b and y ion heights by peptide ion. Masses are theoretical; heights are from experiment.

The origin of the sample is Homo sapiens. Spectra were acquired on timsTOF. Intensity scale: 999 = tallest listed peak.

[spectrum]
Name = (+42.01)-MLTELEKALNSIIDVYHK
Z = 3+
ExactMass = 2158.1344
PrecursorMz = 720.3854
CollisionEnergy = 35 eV
MZ|RA|label
444.231|547|b7++
447.235|547|y3
536.291|999|b9++
546.303|282|y4
593.313|514|b10++
636.829|683|b11++
636.851|423|y11++
661.330|367|y5
774.414|491|y6
887.454|395|b7
958.491|248|b8
974.531|327|y8
1088.573|305|y9
1201.658|248|y10

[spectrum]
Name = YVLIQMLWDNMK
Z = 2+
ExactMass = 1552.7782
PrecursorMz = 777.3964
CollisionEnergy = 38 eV
MZ|RA|label
263.139|357|b2
278.153|94|y2
376.223|302|b3
392.196|260|y3
489.307|583|b4
507.223|267|y4
617.366|194|b5
693.302|440|y5
748.406|160|b6
806.387|510|y6
861.490|194|b7
937.427|999|y7
1047.570|316|b8
1065.486|326|y8
1162.597|413|b9
1178.570|389|y9
1291.654|274|y10
1390.722|298|y11

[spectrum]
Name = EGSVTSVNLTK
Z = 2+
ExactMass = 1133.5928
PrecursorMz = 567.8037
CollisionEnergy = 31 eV
MZ|RA|label
187.071|179|b2
248.160|174|y2
274.103|164|b3
361.245|301|y3
373.172|231|b4
474.219|152|b5
475.287|337|y4
574.356|381|y5
660.320|143|b7
661.388|739|y6
762.436|999|y7
774.363|68|b8
861.504|319|y8
887.447|101|b9
948.536|63|y9
988.495|85|b10
1005.557|98|y10

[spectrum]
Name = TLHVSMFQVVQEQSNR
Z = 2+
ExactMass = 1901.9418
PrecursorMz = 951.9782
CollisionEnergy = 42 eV
MZ|RA|label
352.198|489|b3
451.266|712|b4
538.298|574|b5
633.295|712|y5
761.354|680|y6
816.407|999|b7
959.490|861|y8
1043.534|670|b9
1087.549|393|y9
1234.617|510|y10
1270.661|308|b11
1452.690|510|y12
1551.758|468|y13

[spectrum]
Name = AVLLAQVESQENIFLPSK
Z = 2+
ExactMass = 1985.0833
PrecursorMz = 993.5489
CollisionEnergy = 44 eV
MZ|RA|label
284.197|777|b3
331.198|999|y3
397.281|619|b4
444.282|307|y4
468.318|407|b5
591.350|206|y5
596.377|206|b6
695.445|280|b7
704.434|312|y6
818.477|296|y7
947.520|206|y8
1075.578|174|y9
1162.610|227|y10
1291.653|222|y11
1390.721|233|y12
1395.748|354|b13
1518.780|201|y13

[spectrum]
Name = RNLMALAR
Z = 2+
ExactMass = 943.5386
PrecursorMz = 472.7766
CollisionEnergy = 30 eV
MZ|RA|label
359.240|491|y3
384.235|206|b3
430.277|281|y4
515.276|349|b4
561.318|412|y5
586.313|999|b5
674.402|761|y6
699.397|480|b6
770.434|535|b7
788.445|278|y7

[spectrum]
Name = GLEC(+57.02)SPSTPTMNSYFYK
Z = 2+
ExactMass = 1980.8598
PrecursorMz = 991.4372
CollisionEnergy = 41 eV
MZ|RA|label
310.176|551|y2
457.245|610|y3
460.186|727|b4
547.218|999|b5
620.308|558|y4
707.340|272|y5
731.303|198|b7
821.383|397|y6
832.351|360|b8
952.423|397|y7
1030.451|411|b10
1053.471|294|y8
1150.524|558|y9
1251.571|514|y10
1275.534|492|b12
1338.604|551|y11
1435.656|455|y12
1522.688|463|y13

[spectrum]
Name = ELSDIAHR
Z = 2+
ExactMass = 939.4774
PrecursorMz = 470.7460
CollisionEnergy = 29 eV
MZ|RA|label
243.134|30|b2
312.178|96|y2
330.166|11|b3
383.215|444|y3
445.193|17|b4
496.299|256|y4
558.277|6|b5
611.326|257|y5
629.314|6|b6
698.358|999|y6
766.373|11|b7
811.442|48|y7

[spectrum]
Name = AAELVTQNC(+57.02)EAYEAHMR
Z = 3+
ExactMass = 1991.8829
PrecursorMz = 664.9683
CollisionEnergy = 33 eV
MZ|RA|label
272.124|919|b3
306.159|431|y2
385.208|631|b4
443.218|631|y3
484.277|679|b5
514.255|384|y4
640.761|551|y10++
643.298|599|y5
704.790|663|y11++
755.314|983|y12++
804.848|999|y13++
806.361|512|y6
827.426|496|b8
861.390|200|y14++
877.398|471|y7
925.912|831|y15++
1006.441|703|y8
1166.472|480|y9
1280.515|751|y10
1408.573|431|y11

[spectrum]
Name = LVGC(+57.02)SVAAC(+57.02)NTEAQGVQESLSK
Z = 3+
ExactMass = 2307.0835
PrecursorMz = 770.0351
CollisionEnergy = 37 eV
MZ|RA|label
488.259|999|y9++
616.312|287|b6
687.349|739|b7
691.362|383|y6
695.844|602|y13++
758.387|308|b8
790.430|370|y7
847.452|329|y8
975.511|417|y9
1032.460|226|b10
1046.548|280|y10
1048.473|807|y20++
1133.508|356|b11
1175.590|417|y11
1262.550|370|b12

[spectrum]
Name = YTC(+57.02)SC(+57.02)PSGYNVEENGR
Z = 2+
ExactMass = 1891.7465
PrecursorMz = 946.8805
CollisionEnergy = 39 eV
MZ|RA|label
265.118|999|b2
346.183|567|y3
425.149|525|b3
475.226|457|y4
512.181|728|b4
604.269|398|y5
672.212|271|b5
703.337|474|y6
769.264|390|b6
817.380|550|y7
980.443|313|y8
1037.465|660|y9
1076.381|618|b9
1124.497|347|y10
1190.424|279|b10
1221.549|618|y11
1289.493|491|b11
1381.580|483|y12
1418.535|381|b12

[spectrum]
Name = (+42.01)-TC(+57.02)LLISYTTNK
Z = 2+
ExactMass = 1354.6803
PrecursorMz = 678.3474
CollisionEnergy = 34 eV
MZ|RA|label
261.156|362|y2
304.096|383|b2
362.203|266|y3
417.180|949|b3
463.251|562|y4
530.264|350|b4
626.314|654|y5
643.348|233|b5
713.346|495|y6
730.380|187|b6
826.430|999|y7
939.515|437|y8
1052.599|562|y9
1212.629|208|y10

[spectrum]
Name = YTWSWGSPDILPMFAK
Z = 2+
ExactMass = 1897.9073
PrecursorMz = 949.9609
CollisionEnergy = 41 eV
MZ|RA|label
265.118|999|b2
365.218|327|y3
538.230|469|b4
593.312|548|y5
706.396|663|y6
724.309|575|b5
819.480|539|y7
868.362|548|b7
934.507|628|y8
1031.559|424|y9
1118.591|504|y10
1175.613|752|y11
1361.692|371|y12
1448.724|672|y13